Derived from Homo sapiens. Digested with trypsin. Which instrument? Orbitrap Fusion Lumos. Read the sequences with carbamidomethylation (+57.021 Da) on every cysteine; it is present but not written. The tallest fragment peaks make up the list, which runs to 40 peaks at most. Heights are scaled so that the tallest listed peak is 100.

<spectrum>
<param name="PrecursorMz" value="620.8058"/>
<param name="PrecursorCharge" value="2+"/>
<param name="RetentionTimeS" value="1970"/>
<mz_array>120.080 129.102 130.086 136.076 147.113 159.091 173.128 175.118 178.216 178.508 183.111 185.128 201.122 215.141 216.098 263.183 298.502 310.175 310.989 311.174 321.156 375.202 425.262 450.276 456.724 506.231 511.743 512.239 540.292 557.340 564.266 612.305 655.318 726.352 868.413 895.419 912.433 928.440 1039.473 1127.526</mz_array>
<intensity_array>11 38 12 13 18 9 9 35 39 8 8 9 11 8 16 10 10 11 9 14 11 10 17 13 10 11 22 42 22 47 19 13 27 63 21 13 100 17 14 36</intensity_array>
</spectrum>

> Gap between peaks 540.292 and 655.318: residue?
The residue mass of aspartate (D) is 115.027, which matches the gap of 115.026.

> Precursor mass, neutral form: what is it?
From (m/z − 1.00728) × 2 we get 1239.597 Da.

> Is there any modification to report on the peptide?
None.

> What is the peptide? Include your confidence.
ISQWADDHLR (confidence 99%)

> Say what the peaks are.
- imm. W, 159.091
- a2, 173.128
- y1, 175.118
- b2-H2O, 183.111
- b2, 201.122
- int. SQ, 216.098
- b3-H2O, 311.174
- y3, 425.262
- y7++, 456.724
- y8-H2O++, 511.743
- y8-NH3++, 512.239
- y4, 540.292
- y9++, 564.266
- precursor-NH3++, 612.305
- y5, 655.318
- y6, 726.352
- y7-NH3, 895.419
- y7, 912.433
- y9, 1127.526

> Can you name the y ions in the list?
y1, y3, y4, y5, y6, y7 and y9.

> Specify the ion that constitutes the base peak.
Ion y7 is the peak at m/z 912.433: the last 7 residues (WADDHLR), charge 1+.

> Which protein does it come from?
Protein C3orf33 (C3orf33, Q6P1S2), residues 26 to 35.

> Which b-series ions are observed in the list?
b2.